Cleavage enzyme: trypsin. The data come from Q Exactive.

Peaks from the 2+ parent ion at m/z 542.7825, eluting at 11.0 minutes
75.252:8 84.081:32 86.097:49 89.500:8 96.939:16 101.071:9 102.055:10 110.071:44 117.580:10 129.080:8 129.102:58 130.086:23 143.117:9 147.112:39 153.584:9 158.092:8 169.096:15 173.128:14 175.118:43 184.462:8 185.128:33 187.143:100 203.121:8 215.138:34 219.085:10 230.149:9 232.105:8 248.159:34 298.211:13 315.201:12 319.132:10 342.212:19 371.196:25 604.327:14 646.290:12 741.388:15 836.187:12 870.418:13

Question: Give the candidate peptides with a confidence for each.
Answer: TLEHLNETK - 0.99

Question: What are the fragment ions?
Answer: K-NH3 immonium (84.081), L/I immonium (86.097), E immonium (102.055), H immonium (110.071), y1-H2O+ (129.102), y1-NH3+ (130.086), y1+ (147.112), a2+ (187.143), b2+ (215.138), y2-H2O+ (230.149), y2+ (248.159), y6++ (371.196), y5+ (604.327), y6+ (741.388)

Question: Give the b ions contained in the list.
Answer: b2.

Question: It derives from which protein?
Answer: GTP pyrophosphokinase (relA, A0A0K2GGB9), residues 151 to 159.